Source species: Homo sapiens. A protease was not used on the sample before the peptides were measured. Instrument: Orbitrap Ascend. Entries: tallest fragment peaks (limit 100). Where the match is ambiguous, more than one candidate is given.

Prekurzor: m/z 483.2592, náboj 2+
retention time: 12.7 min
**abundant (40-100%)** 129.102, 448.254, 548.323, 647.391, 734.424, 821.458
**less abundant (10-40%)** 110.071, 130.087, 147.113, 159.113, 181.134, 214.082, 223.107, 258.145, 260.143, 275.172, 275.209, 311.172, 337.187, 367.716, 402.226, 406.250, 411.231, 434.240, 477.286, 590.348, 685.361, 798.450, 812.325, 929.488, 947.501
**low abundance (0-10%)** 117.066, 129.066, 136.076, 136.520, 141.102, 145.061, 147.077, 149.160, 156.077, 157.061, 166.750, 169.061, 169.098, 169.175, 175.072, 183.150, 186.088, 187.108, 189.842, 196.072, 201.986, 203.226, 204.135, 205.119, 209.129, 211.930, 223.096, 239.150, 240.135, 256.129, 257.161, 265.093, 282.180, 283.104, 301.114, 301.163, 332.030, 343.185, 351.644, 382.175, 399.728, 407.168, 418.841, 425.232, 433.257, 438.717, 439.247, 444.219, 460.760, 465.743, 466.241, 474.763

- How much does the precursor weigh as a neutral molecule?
  964.504 Da; that is (m/z − 1.00728) times 2.

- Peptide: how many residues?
  Number of residues: 10.

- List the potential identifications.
  GSSSVAAMKK, confident, 99%

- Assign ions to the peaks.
  a2 = 117.066; y1-H2O = 129.102; y1-NH3 = 130.087; b2 = 145.061; y1 = 147.113; b3-H2O = 214.082; internal SVA-H2O = 240.135; internal SVA = 258.145; y2 = 275.209; b4-H2O = 301.114; y7^2+ = 367.716; y8-H2O^2+ = 402.226; y3 = 406.250; y8^2+ = 411.231; y4 = 477.286; y5 = 548.323; y6 = 647.391; y7 = 734.424; y8 = 821.458

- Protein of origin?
  Guanine nucleotide-binding protein G(I)/G(S)/G(O) subunit gamma-5 (GNG5, P63218), residues 3 to 12.

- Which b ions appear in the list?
  b2.

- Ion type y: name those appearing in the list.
  y1, y2, y3, y4, y5, y6, y7 and y8.